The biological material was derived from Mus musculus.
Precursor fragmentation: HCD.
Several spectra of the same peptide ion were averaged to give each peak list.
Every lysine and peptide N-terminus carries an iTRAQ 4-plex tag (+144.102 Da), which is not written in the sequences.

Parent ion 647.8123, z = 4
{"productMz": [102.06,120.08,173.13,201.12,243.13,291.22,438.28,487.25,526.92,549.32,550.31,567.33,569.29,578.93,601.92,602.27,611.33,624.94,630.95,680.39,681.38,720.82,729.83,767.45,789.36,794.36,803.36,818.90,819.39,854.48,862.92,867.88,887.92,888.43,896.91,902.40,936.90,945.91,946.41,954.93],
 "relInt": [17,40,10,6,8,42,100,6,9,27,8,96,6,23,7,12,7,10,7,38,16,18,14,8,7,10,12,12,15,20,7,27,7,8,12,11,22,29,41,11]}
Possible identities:
- ELSHS[Phospho]PPRENSFESSLEFK - 0.90
Modified residues: phosphorylation on S5
Calculated monoisotopic mass: 2587.2199 Da
Share of listed intensity explained: 78%
Backbone bonds with an ion: 9 of 18
Ions assigned:
y(1)	291.22
y(2)	438.28
y(3)	567.33
y(5)	767.45
y(6)	854.48
b(4)	611.33
b(11)(2+)	729.83
b(12)(2+)	803.36
b(13)(2+)	867.88
b(13)(3+)	578.93
b(15)(2+)	954.93
y(3)-18	549.32
b(11)-18(2+)	720.82
b(12)-18(2+)	794.36
b(13)-98(2+)	818.90
b(14)-18(2+)	902.40
b(15)-18(2+)	945.91
b(15)-17(2+)	946.41
int(LS-28)	173.13
int(LS)	201.12
int(LE)	243.13
immonium E	102.06
immonium F	120.08
y(3)-18 isotope	550.31
b(13)-98(2+) isotope	819.39